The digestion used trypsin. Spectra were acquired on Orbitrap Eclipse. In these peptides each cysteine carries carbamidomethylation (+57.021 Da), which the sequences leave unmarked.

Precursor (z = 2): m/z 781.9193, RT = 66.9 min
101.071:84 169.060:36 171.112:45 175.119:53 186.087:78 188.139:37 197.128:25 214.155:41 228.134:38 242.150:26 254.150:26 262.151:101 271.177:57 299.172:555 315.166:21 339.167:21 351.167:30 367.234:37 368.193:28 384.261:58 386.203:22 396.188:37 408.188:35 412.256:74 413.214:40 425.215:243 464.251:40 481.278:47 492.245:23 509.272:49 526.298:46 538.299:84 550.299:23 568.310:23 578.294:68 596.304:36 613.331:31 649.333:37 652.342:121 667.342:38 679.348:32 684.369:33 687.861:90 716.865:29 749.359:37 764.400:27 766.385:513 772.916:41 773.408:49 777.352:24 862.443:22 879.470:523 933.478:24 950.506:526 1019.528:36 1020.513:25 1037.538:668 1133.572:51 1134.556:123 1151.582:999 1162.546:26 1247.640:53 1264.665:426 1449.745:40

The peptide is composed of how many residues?
The peptide is 14 residues long.

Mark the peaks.
Q immonium 101.071
b2+ 171.112
y1+ 175.119
int. GQ 186.087
int. QL-CO 214.155
int. LN 228.134
int. QL 242.150
y2+ 262.151
a3+ 271.177
b3+ 299.172
int. LNS 315.166
a4+ 384.261
int. LNSA 386.203
y3-NH3+ 408.188
b4+ 412.256
int. GQLN 413.214
y3+ 425.215
b5-NH3+ 509.272
b5+ 526.298
y4+ 538.299
b6-NH3+ 596.304
b6+ 613.331
y5+ 652.342
b7-NH3+ 667.342
b7+ 684.369
y12-H2O++ 687.861
y13-NH3++ 716.865
y6-NH3+ 749.359
y6+ 766.385
precursor-H2O++ 772.916
precursor-NH3++ 773.408
y7-NH3+ 862.443
y7+ 879.470
y8-NH3+ 933.478
y8+ 950.506
y9-H2O+ 1019.528
y9-NH3+ 1020.513
y9+ 1037.538
y10-H2O+ 1133.572
y10-NH3+ 1134.556
y10+ 1151.582
y11-NH3+ 1247.640
y11+ 1264.665
y13+ 1449.745

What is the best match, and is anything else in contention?
IGQLNSAINNIYSR
Estimated confidence: confident

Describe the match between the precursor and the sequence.
Since the calculated m/z is 781.9179, the error works out to +1.8 ppm.

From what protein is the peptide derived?
Uncharacterized protein (KIW84_040770, A0A9D5AKI6, Pisum sativum), residues 119 to 132.

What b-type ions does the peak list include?
b2, b3, b4, b5, b6 and b7.